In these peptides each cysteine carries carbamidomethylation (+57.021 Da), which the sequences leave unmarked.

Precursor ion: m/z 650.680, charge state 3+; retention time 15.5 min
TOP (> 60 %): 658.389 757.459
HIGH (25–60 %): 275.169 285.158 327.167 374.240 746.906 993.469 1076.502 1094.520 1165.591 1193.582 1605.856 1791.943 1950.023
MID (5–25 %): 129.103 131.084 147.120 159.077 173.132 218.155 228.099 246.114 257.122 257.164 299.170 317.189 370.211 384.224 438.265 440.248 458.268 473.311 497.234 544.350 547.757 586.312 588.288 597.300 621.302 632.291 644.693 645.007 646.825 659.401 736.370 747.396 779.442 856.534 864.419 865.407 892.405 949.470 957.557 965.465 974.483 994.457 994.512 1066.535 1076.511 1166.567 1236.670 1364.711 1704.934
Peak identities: y3 +GAK 275.169, y4 +V 374.240, y5 +V 473.311, y6 +A 544.350, y7 +N 658.389, y8 +V 757.459, y9 +V 856.534, y10 +T 957.557, y13 +AGE(+21.98) 1236.670, y14 +Q 1364.711, y16 +LQ 1605.856, y17 +V 1704.934, y18 +S 1791.943, b2 +TG 159.077, b5 +SVL 458.268, b6 +Q 586.312, b10 993.469, b11 +T 1094.520, b12 +V 1193.582, y1-H2O 129.103, y3-H2O 257.164, b3-H2O 228.099, b4-H2O 327.167, b5-H2O 440.248, b11-H2O 1076.502, a2 131.084, a10 965.465, a12 1165.591, precursor-NH3+++ 645.007, precursor 1950.023, VNA internal 285.158, LQQ internal 370.211, VVNA internal 384.224
Rank 1: TGSVLQQAGETVVNAVVGAK with a sodium ion in place of a proton (+21.982 Da) (unlocalised)
Chance of being right: 90%
Observed mass: 1949.018 Da

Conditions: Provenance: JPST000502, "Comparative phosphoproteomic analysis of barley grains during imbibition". The study asks how after-ripening, which reduces grain dormancy, changes phosphosignaling in barley embryos during water imbibition. Freshly harvested and after-ripened half-grains were imbibed for 0, 1, 3 and 10 h, and the phosphoproteomes of the dissected embryos were compared. Sample details: organism: Hordeum vulgare; strain: Golden Promise; material: embryo; extract: phosphopeptide enrichment (HAMMOC, titania). The protein sample was treated with trypsin for digestion. Mass spectrometer used: TripleTOF 5600.